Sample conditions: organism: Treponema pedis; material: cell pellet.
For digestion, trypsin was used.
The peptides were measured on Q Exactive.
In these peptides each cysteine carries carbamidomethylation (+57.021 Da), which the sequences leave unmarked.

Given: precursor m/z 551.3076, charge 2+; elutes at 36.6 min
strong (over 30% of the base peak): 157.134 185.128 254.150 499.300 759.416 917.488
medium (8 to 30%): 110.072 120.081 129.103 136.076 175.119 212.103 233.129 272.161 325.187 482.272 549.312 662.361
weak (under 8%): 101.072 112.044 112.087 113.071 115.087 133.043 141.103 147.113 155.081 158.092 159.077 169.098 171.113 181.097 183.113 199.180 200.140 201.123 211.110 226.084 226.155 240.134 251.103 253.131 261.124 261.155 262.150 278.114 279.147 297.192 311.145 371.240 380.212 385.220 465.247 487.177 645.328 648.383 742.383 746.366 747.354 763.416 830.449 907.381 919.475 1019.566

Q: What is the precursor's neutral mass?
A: 1100.601 Da [(m/z − 1.00728) × 2].

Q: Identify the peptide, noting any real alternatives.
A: AISAPYPNIR
Assignment confidence: 99%

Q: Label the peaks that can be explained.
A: imm. R-NH3 (112.087); imm. Y (136.076); int AP-CO (141.103); a2 (157.134); y1-NH3 (158.092); int SA (159.077); int AP (169.098); y1 (175.119); int IS-H2O (183.113); b2 (185.128); int IS (201.123); int PN (212.103); int PY-CO (233.129); b3-H2O (254.150); int PY (261.124); b3 (272.161); b4-H2O (325.187); y6²⁺ (380.212); y3-NH3 (385.220); y4-NH3 (482.272); y4 (499.300); y5 (662.361); y6-NH3 (742.383); y6 (759.416); y7 (830.449); y8 (917.488)

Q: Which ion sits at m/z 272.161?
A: Assignment for m/z 272.161: b3, i.e. the first 3 residues (AIS), charge 1+.

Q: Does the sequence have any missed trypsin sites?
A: Zero.

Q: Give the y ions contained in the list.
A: y1, y4, y5, y6, y7 and y8.